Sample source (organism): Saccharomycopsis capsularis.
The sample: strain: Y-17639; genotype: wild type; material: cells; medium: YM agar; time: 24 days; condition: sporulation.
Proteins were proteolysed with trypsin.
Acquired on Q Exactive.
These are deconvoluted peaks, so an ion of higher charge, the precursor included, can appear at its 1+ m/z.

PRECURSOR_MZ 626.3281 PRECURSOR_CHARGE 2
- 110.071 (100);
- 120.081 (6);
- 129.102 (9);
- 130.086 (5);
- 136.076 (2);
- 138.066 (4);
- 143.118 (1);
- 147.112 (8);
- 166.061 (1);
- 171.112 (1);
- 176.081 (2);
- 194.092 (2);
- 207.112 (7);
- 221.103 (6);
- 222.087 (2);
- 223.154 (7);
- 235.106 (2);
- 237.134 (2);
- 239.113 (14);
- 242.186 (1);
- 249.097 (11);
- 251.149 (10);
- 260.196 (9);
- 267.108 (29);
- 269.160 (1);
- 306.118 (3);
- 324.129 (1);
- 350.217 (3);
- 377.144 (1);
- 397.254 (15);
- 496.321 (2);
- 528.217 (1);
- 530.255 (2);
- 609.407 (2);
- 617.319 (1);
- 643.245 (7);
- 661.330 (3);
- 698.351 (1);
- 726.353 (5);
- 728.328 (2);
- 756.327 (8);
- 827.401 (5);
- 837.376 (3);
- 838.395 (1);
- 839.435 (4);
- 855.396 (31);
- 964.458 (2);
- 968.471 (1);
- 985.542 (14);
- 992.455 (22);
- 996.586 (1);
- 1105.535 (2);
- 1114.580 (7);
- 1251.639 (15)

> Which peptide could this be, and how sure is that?
HEGGFDLVHIK, 99%

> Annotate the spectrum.
imm. H = 110.071 | imm. F = 120.081 | y1-H2O = 129.102 | y1-NH3 = 130.086 | y1 = 147.112 | HI-CO internal = 223.154 | VH internal = 237.134 | a2 = 239.113 | y2-H2O = 242.186 | b2-H2O = 249.097 | HI internal = 251.149 | y2 = 260.196 | b2 = 267.108 | b3-H2O = 306.118 | b3 = 324.129 | LVH internal = 350.217 | GGFD internal = 377.144 | y3 = 397.254 | y4 = 496.321 | b5 = 528.217 | y5 = 609.407 | parent-H2O^2 = 617.319 | b6 = 643.245 | b7 = 756.327 | a8 = 827.401 | b8 = 855.396 | a9 = 964.458 | y9 = 985.542 | b9 = 992.455 | b10 = 1105.535 | y10 = 1114.580 | parent = 1251.639

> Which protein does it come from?
40S ribosomal protein S4 (DASC09_021130, A0AAV5QIW6, Saccharomycopsis crataegensis), residues 201 to 211.